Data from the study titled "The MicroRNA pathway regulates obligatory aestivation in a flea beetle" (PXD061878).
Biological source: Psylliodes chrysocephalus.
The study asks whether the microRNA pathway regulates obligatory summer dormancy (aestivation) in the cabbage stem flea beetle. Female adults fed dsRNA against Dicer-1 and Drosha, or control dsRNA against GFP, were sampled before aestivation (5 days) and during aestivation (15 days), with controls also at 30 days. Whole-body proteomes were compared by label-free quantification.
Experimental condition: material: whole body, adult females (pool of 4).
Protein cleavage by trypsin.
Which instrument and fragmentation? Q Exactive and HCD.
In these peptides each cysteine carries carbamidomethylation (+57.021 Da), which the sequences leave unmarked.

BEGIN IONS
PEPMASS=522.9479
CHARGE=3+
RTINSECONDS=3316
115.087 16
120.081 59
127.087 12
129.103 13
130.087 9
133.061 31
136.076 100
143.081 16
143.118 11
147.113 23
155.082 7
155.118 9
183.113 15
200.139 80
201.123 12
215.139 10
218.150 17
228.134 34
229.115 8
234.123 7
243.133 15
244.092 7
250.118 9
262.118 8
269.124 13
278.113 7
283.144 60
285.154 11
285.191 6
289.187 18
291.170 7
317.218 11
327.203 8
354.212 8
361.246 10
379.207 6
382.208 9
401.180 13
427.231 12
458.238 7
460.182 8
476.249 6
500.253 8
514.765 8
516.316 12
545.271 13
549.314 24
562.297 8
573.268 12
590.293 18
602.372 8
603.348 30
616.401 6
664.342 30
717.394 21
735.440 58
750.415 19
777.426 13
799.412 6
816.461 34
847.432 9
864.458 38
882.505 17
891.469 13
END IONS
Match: AAGLNYINFSNIAAK
Confidence in the match: high
Modified residues: none | Monoisotopic mass: 1565.8202 Da | Explained intensity: 47% | Bonds covered: 10 of 14 | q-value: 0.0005
Fragment ions: 115.087: a(2); 120.081: imm F; 129.103: y(1)-H2O; 130.087: y(1)-NH3; 136.076: imm Y; 143.081: b(2); 147.113: y(1); 200.139: y(2)-H2O; 201.123: y(2)-NH3; 218.150: y(2); 285.154: int(GLN); 289.187: y(3); 427.231: b(5); 516.316: y(5); 562.297: y(10)-NH3++; 573.268: b(6)-NH3; 590.293: b(6); 603.348: y(6); 750.415: y(7); 799.412: b(8)-H2O; 847.432: y(8)-NH3; 864.458: y(8)
Probable second peptide in the scan: NLVDWVVAK, charge 2, m/z 522.30; its peaks: 228.134: b(2); 317.218: y(3); 327.203: b(3); 717.394: y(6); 816.461: y(7)